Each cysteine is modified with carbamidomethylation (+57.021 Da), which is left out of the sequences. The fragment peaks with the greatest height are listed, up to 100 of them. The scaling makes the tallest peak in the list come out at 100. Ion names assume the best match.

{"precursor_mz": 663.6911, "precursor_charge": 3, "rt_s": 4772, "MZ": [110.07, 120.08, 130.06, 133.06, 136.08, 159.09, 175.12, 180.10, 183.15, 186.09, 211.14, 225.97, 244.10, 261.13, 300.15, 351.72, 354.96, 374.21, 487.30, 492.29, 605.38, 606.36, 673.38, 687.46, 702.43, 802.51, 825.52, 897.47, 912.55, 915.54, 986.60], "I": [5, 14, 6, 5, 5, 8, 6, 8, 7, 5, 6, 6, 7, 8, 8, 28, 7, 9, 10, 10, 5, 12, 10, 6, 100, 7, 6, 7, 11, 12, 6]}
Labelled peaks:
m/z 175.12: y1
m/z 492.29: y4
m/z 605.38: y5
m/z 702.43: y6
m/z 351.72: y6 2+
m/z 915.54: y8
m/z 261.13: b2
m/z 374.21: b3
m/z 487.30: b4
m/z 673.38: b5
m/z 186.09: int. AN
m/z 244.10: int. DQ
m/z 120.08: immonium F
m/z 159.09: immonium W
Proposed peptides:
  IM(+15.99)LLWSDQANVPLFIGR (confidence 99%)
Modified residues: oxidation on M2
Formula: C92H145N23O24S
Theoretical neutral mass: 1988.0554 Da
Matched intensity: 67%
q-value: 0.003
Observed mass: 1988.051 Da
Specificity: one end was not made by the enzyme

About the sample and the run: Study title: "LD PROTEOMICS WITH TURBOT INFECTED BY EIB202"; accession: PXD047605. In terms of species, the sample is from Scophthalmus maximus. Sample details: material: liver lipid droplets; time: 48 hours post-injection; treatment: PBS injection (control). Enzyme: trypsin. Instrument: Q Exactive HF, HCD.